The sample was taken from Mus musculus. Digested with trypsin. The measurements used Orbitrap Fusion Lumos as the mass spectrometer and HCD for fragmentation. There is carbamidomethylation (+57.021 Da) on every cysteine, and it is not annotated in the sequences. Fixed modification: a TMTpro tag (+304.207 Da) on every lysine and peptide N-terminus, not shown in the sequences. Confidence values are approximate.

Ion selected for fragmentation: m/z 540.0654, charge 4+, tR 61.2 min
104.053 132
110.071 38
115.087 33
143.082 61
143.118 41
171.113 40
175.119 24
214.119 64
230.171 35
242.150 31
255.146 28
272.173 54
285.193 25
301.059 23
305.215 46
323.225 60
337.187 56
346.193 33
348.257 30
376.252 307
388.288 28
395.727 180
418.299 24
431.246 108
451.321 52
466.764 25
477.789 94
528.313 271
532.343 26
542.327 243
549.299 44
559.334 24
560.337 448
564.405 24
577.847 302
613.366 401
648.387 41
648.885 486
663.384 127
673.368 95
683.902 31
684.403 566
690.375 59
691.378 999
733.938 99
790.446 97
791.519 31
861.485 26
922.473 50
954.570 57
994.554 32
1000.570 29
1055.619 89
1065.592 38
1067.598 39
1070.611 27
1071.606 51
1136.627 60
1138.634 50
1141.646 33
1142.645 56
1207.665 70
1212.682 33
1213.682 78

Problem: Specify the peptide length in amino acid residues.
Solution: The peptide has 15 residues.

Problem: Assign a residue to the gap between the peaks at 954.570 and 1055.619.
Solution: Difference 101.049, in line with threonine (T) (residue mass 101.048).

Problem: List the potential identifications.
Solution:
- APSMVAAAVTYSKPR 0.99

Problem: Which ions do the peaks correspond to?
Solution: 691.378 (b4); 684.403 (y10^2); 648.885 (y9^2); 560.337 (b3); 613.366 (y8^2); 376.252 (b1); 577.847 (y7^2); 528.313 (y6^2); 542.327 (b3-18); 104.053 (imm M); 663.384 (a4); 733.938 (y11^2); 790.446 (b5); 673.368 (b4-18); 477.789 (y5^2); 1055.619 (y6); 214.119 (internal AAA); 143.082 (internal AA); 954.570 (y5); 272.173 (y2); 305.215 (tag ion); 143.118 (internal VA-28); 171.113 (internal VA); 115.087 (internal AA-28); 242.150 (internal VAA); 348.257 (a1); 255.146 (y2-17); 532.343 (a3); 861.485 (b6); 175.119 (y1)

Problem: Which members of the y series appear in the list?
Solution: y1, y2, y5, y6, y7, y8, y9, y10 and y11.

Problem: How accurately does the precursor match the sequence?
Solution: The theoretical m/z is 540.0641, which gives an error of +2.4 ppm.

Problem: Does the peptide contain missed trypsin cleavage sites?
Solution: None were missed.